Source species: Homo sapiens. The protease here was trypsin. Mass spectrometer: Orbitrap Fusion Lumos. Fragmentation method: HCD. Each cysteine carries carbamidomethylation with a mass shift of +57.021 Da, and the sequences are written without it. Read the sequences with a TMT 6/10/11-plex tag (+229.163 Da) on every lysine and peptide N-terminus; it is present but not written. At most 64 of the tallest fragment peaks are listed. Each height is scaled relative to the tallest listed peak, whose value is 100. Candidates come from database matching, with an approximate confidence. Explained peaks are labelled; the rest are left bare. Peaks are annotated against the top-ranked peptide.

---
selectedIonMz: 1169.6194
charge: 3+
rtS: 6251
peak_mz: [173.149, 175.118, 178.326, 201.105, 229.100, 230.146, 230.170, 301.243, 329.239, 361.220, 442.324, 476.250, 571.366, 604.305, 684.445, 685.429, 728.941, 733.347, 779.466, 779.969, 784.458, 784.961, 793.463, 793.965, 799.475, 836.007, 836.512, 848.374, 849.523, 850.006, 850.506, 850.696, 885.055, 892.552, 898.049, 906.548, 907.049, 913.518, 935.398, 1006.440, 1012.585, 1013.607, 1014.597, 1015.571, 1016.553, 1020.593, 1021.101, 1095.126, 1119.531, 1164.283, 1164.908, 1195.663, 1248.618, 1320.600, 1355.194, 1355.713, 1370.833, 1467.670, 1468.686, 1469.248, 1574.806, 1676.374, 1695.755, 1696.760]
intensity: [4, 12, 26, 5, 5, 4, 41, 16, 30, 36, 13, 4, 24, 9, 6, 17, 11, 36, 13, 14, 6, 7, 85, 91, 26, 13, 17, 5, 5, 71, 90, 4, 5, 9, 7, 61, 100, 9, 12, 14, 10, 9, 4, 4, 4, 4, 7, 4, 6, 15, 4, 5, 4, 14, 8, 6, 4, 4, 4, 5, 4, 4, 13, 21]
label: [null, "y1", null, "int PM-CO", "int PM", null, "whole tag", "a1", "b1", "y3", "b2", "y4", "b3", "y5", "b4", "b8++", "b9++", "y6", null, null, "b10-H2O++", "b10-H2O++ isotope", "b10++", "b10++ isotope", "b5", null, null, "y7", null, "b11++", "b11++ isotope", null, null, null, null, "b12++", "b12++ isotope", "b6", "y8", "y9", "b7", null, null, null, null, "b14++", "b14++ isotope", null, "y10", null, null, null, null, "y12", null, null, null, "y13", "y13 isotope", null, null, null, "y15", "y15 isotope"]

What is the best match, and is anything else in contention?
VLELDNVKSEIIPMFSNLASDEQDSVR, 99%

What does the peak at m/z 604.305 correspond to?
The m/z 604.305 peak is y5, meaning the last 5 residues (QDSVR), charge 1+.